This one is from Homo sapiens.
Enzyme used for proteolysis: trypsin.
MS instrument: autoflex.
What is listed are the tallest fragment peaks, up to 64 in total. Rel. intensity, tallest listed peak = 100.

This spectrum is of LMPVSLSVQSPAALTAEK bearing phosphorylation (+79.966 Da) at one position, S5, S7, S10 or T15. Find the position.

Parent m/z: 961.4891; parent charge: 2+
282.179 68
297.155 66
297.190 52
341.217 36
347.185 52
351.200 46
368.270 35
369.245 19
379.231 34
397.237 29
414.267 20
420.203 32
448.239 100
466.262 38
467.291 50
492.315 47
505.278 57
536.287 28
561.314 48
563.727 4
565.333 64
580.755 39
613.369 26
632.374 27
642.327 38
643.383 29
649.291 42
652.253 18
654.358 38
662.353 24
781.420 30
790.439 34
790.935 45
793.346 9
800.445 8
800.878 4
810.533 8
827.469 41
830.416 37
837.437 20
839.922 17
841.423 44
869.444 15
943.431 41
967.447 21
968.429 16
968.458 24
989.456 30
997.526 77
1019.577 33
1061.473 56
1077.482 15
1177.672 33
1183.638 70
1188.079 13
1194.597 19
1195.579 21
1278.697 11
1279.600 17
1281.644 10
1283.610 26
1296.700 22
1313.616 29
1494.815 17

The signal assigned to b8 at 827.469, y9 at 967.447 and y11 at 1194.597 is compatible with S10 and not with S7. For b8 at 827.469, y9 at 967.447 and y11 at 1194.597, S10 gives a match and placement on S5 gives none. Ion(s) y4 at 448.239, y5 at 561.314 and y6 at 632.374: match for S10, no match for T15. Position of the modification: S10. Written out: LMPVSLSVQS(+79.97)PAALTAEK.

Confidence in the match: 99%
Identified fragments: {"y4": 448.24, "y5": 561.31, "y6": 632.37, "y16-H3PO4²⁺": 790.44, "y16-H3PO4²⁺ M+1": 790.94, "y8": 800.45, "b8": 827.47, "y16-H2O²⁺": 830.42, "y9": 967.45, "y9 M+1": 968.46, "y10-H3PO4": 997.53, "y10-H2O": 1077.48, "y12-H3PO4": 1183.64, "y11": 1194.60, "y13-H3PO4": 1296.70}